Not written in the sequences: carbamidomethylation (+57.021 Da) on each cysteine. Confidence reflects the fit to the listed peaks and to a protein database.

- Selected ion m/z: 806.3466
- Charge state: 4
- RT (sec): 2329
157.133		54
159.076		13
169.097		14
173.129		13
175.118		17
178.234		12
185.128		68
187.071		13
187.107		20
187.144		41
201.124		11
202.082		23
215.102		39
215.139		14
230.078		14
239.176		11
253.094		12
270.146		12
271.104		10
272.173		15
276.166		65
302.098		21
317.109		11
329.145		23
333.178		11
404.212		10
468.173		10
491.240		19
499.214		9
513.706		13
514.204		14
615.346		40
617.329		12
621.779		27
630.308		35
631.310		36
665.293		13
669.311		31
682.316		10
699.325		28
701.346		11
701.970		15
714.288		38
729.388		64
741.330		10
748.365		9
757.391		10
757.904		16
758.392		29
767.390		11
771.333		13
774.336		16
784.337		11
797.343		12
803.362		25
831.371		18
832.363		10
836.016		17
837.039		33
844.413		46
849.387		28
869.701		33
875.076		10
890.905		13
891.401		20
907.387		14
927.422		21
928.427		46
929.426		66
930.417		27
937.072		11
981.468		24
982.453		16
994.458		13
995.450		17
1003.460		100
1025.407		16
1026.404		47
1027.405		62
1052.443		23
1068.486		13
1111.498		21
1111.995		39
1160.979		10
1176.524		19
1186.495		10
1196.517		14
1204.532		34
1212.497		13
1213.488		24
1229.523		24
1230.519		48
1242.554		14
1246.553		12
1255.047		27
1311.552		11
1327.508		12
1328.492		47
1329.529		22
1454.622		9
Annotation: 175.118 is y1+, 187.107 is a2+, 215.102 is b2+, 276.166 is y2+, 317.109 is internal DNS, 329.145 is b3+, 491.240 is y8++, 615.346 is y5+, 621.779 is y10++, 699.325 is b7-H2O+, 701.970 is y17+++, 729.388 is y6+, 771.333 is y13++, 836.016 is y21+++, 844.413 is y7+, 849.387 is y14++, 869.701 is y22+++, 890.905 is y15-H3PO4++, 891.401 is y15-H3PO4++ isotope, 907.387 is y23+++, 981.468 is y8+, 1003.460 is y17-H3PO4++, 1052.443 is y17++, 1111.498 is y19-H3PO4++, 1111.995 is y19-H3PO4++ isotope, 1204.532 is y21-H3PO4++, 1242.554 is y10+, 1255.047 is y22-H3PO4++, 1454.622 is y12+
Best hit: VDNSSLTGESEPQT(+79.97)RSPDCTHDNPLETR (confidence 0.75) or VDNSSLTGESEPQTRS(+79.97)PDCTHDNPLETR (confidence 0.20)
Source protein: Sodium/potassium-transporting ATPase subunit alpha-3 (Atp1a3, Q6PIC6)
Position in protein: 203-230
Species: Mus musculus

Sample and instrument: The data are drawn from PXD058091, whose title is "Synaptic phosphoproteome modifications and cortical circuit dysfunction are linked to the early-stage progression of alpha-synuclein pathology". Organism of origin: Mus musculus. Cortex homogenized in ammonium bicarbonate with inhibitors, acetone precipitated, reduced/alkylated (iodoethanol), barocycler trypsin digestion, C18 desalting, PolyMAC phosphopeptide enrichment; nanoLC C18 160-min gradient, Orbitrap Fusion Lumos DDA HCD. Conditions of this sample: strain: C57; material: sensorimotor cortex homogenate; treatment: alpha-synuclein preformed fibrils; time: 3 months post-injection; extract: phosphopeptide enrichment (PolyMAC). Protein digestion was performed with trypsin. The mass spectrometer used was Orbitrap Fusion Lumos, with HCD as the fragmentation method.